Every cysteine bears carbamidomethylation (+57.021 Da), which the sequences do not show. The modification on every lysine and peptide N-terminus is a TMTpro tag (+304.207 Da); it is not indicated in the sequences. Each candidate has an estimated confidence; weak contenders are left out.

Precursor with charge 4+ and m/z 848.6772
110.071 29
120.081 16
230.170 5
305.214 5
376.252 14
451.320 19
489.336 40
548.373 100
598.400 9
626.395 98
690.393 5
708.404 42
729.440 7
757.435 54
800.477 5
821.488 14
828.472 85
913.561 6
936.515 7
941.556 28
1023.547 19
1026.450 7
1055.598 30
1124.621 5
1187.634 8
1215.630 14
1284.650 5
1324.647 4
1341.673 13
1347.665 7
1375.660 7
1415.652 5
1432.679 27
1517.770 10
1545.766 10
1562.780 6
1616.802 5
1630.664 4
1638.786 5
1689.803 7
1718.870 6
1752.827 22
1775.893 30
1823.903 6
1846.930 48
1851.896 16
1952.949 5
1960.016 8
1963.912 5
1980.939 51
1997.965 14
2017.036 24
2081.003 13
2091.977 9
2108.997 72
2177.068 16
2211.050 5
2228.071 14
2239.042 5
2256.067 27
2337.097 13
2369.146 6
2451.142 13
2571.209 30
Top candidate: AIHMALNCCGIAGGVEQFISDICPK with a sodium ion in place of a proton (+21.982 Da); the site is not settled
Estimated confidence: probable, 90%
Neutral mass: 3390.680 Da
Assignments: 110.071 is immonium H | 120.081 is immonium F | 305.214 is whole tag | 376.252 is b1 | 451.320 is y1 | 489.336 is b2 | 548.373 is y2 | 598.400 is a3 | 626.395 is b3 | 690.393 is y3-18 | 708.404 is y3 | 729.440 is a4 | 757.435 is b4 | 800.477 is a5 | 821.488 is y4 | 828.472 is b5 | 913.561 is a6 | 936.515 is y5 | 941.556 is b6 | 1023.547 is y6 | 1055.598 is b7 | 1187.634 is a8 | 1215.630 is b8 | 1347.665 is a9 | 1375.660 is b9 | 1415.652 is b10-17 | 1432.679 is b10 | 1517.770 is a11 | 1545.766 is b11 | 1562.780 is y10 | 1616.802 is b12 | 1718.870 is y12 | 1775.893 is y13 | 1846.930 is y14 | 1952.949 is a16 | 1960.016 is y15 | 1963.912 is b16-17 | 1980.939 is b16 | 2017.036 is y16 | 2081.003 is a17 | 2091.977 is b17-17 | 2108.997 is b17 | 2177.068 is y17 | 2228.071 is a18 | 2239.042 is b18-17 | 2256.067 is b18 | 2337.097 is y18 | 2369.146 is b19 | 2451.142 is y19 | 2571.209 is b21

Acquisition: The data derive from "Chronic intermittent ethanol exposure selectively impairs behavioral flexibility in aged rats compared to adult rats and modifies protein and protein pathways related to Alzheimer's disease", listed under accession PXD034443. The sample under study is from Rattus norvegicus. Digestion protease: trypsin. Acquisition instrument: Q Exactive HF.